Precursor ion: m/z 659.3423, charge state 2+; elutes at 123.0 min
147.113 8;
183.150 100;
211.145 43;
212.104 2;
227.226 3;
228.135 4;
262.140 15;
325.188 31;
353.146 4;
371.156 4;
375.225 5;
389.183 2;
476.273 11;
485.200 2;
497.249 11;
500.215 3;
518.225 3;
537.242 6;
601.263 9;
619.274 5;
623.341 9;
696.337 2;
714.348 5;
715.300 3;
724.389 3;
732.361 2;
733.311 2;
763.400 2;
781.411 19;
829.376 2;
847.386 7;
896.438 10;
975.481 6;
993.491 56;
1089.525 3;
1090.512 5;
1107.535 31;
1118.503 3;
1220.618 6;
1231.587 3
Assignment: PINPDGTFTIDK
Probability correct: 0.99
PTMs: none
Elemental formula: C59H92N14O20
Cleavages seen: 11 of 11
Source protein: Vitellogenin 4 precursor (vtg4, A0A8M1NAN4)
Residues: 1334-1345
Protein's organism: Danio rerio
Observed mass: 1316.670 Da
Residues whose order the peaks leave open: none
Assignments:
147.113 → y1
183.150 → a2
211.145 → b2
212.104 → internal NP
228.135 → internal IN
262.140 → y2
325.188 → b3
371.156 → internal PDGT
375.225 → y3
476.273 → y4
497.249 → y9^2
518.225 → internal PDGTF
619.274 → internal PDGTFT
623.341 → y5
724.389 → y6
763.400 → y7-18
781.411 → y7
896.438 → y8
975.481 → y9-18
993.491 → y9
1089.525 → y10-18
1090.512 → y10-17
1107.535 → y10
1220.618 → y11

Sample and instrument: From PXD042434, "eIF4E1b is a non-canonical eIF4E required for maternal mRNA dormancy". Origin (species): Danio rerio. The proteins underwent trypsin digestion. Fragmentation: HCD.